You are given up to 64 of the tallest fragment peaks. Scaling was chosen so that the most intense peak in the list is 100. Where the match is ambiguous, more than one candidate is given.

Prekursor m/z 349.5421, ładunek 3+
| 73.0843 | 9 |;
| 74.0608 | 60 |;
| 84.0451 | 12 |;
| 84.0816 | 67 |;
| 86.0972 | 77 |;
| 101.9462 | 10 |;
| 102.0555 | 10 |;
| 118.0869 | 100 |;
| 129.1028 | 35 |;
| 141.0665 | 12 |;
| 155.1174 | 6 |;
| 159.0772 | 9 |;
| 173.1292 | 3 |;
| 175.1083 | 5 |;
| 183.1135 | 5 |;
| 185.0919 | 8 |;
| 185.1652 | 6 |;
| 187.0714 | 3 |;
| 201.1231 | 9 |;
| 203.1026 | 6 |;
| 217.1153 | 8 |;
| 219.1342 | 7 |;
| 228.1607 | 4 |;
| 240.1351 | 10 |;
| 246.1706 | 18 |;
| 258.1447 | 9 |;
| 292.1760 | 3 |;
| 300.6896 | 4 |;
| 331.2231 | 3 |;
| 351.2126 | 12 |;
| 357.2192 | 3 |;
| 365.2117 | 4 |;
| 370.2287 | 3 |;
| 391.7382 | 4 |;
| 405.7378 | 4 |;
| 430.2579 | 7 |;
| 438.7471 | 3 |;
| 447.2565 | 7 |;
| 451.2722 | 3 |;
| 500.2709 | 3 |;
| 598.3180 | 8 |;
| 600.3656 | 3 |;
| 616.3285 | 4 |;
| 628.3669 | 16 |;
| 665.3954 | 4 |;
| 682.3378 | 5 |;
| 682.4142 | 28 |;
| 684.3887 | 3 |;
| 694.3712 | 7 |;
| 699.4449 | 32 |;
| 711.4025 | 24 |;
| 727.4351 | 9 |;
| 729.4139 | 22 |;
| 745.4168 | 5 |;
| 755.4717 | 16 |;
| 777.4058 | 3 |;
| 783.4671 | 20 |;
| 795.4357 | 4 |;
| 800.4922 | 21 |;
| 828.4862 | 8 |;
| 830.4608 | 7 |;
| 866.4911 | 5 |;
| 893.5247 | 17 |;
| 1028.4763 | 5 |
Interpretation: KEKELVTTV
Est. probability: 99%
Next best: none
PTMs: none
Chemical formula: C46H83N11O16
Backbone bonds with an ion: 5 of 8
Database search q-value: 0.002
Protein: Centrosomal protein of 85 kDa-like (CEP85L, Q5SZL2)
Protein's organism: Homo sapiens
Annotation: 74.0608 immonium T | 84.0451 immonium E-18 | 84.0816 immonium K-17 | 86.0972 immonium L/I | 102.0555 immonium E | 118.0869 y1 | 201.1231 y2-18 | 219.1342 y2 | 240.1351 b2-18 | 258.1447 b2 | 405.7378 b7-18^2+ | 500.2709 internal EKEL | 628.3669 b5 | 699.4449 a6 | 727.4351 b6 | 800.4922 a7 | 828.4862 b7

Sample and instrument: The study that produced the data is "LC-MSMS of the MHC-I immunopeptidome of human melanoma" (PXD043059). The sample was obtained from Homo sapiens. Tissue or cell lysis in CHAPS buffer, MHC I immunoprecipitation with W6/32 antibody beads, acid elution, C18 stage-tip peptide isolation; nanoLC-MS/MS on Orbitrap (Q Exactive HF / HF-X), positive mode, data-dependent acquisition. Sample details: extract: MHC class I immunoprecipitated peptides. Note that the peptides were measured with no protease digestion.